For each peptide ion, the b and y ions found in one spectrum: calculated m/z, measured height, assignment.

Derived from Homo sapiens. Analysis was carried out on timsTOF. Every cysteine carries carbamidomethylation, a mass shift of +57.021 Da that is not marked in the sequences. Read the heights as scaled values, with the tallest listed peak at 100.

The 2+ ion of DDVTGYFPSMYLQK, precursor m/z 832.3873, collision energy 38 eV
231.061, 14 [b2]
275.171, 23 [y2]
330.130, 74 [b3]
431.177, 29 [b4]
488.199, 60 [b5]
551.319, 20 [y4]
651.262, 16 [b6]
682.359, 12 [y5]
769.391, 28 [y6]
798.330, 20 [b7]
866.444, 100 [y7]
895.383, 14 [b8]
982.415, 28 [b9]
1013.512, 29 [y8]
1176.576, 40 [y9]
1233.597, 59 [y10]
1276.519, 9 [b11]
1334.645, 28 [y11]
1433.713, 22 [y12]

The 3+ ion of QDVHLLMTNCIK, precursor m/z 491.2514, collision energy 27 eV
318.163, 85 [y5 2+]
420.228, 52 [y3]
480.220, 56 [b4]
496.767, 64 [y8 2+]
534.270, 27 [y4]
593.304, 92 [b5]
635.318, 100 [y5]
672.344, 47 [y11 2+]
706.388, 44 [b6]
766.359, 81 [y6]
879.443, 30 [y7]
992.527, 40 [y8]

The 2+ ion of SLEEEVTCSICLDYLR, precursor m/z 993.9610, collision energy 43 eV
201.123, 41 [b2]
330.166, 33 [b3]
451.266, 20 [y3]
459.209, 35 [b4]
566.293, 27 [y4]
588.251, 100 [b5]
679.377, 20 [y5]
687.320, 82 [b6]
788.367, 14 [b7]
839.408, 15 [y6]
952.492, 52 [y7]
1039.524, 20 [y8]
1199.555, 26 [y9]
1300.602, 22 [y10]
1399.671, 29 [y11]
1536.656, 32 [b13]

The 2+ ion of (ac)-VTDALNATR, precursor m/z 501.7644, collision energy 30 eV
243.134, 19 [b2]
347.204, 54 [y3]
358.161, 14 [b3]
429.198, 26 [b4]
461.247, 19 [y4]
574.331, 43 [y5]
645.368, 26 [y6]
656.325, 44 [b6]
760.395, 100 [y7]
861.442, 60 [y8]

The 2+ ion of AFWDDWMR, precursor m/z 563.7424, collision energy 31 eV
306.159, 39 [y2]
492.239, 30 [y3]
607.266, 17 [y4]
722.293, 41 [y5]
908.372, 100 [y6]

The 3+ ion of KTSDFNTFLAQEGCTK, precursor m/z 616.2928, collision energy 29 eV
230.150, 37 [b2]
397.179, 65 [y7 2+]
397.688, 45 [b7 2+]
408.191, 75 [y3]
432.209, 31 [b4]
465.213, 42 [y4]
471.222, 43 [b8 2+]
527.764, 34 [b9 2+]
563.282, 17 [b10 2+]
579.277, 13 [b5]
594.255, 100 [y5]
691.833, 59 [b12 2+]
693.320, 31 [b6]
722.314, 36 [y6]
793.351, 81 [y7]
794.368, 17 [b7]
906.435, 33 [y8]
941.436, 71 [b8]
1053.503, 27 [y9]
1054.520, 25 [b9]
1125.557, 22 [b10]

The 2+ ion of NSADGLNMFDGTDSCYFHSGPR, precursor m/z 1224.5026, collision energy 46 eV
416.225, 34 [y4]
700.353, 19 [y6]
1065.431, 19 [b10]
1223.500, 14 [b12]
1225.505, 100 [y10]
1383.575, 24 [y12]

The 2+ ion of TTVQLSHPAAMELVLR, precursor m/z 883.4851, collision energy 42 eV
288.203, 100 [y2]
543.314, 83 [b5]
630.346, 96 [b6]
831.476, 91 [y7]
999.566, 54 [y9]
1006.532, 41 [b10]
1136.625, 67 [y10]

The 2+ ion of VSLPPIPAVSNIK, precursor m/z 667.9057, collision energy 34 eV
300.192, 20 [b3]
461.272, 11 [y4]
560.340, 29 [y5]
607.381, 31 [b6]
631.377, 11 [y6]
728.430, 62 [y7]
841.514, 31 [y8]
938.567, 100 [y9]
1035.620, 20 [y10]
1148.704, 18 [y11]

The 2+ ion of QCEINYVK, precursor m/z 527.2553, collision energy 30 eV
246.181, 46 [y2]
409.245, 57 [y3]
418.139, 45 [b3]
523.287, 95 [y4]
531.223, 29 [b4]
636.372, 40 [y5]
645.266, 39 [b5]
765.414, 100 [y6]
808.329, 24 [b6]
925.445, 52 [y7]

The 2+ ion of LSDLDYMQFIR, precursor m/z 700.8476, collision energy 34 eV
288.203, 15 [y2]
316.150, 51 [b3]
429.234, 13 [b4]
435.271, 21 [y3]
544.261, 38 [b5]
563.330, 10 [y4]
694.370, 88 [y5]
707.325, 31 [b6]
838.365, 6 [b7]
857.434, 25 [y6]
972.461, 100 [y7]
1085.545, 27 [y8]
1113.492, 5 [b9]
1200.572, 24 [y9]
1287.604, 18 [y10]

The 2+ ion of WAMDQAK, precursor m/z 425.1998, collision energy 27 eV
346.208, 59 [y3]
389.164, 33 [b3]
461.235, 71 [y4]
504.191, 47 [b4]
592.276, 100 [y5]
663.313, 94 [y6]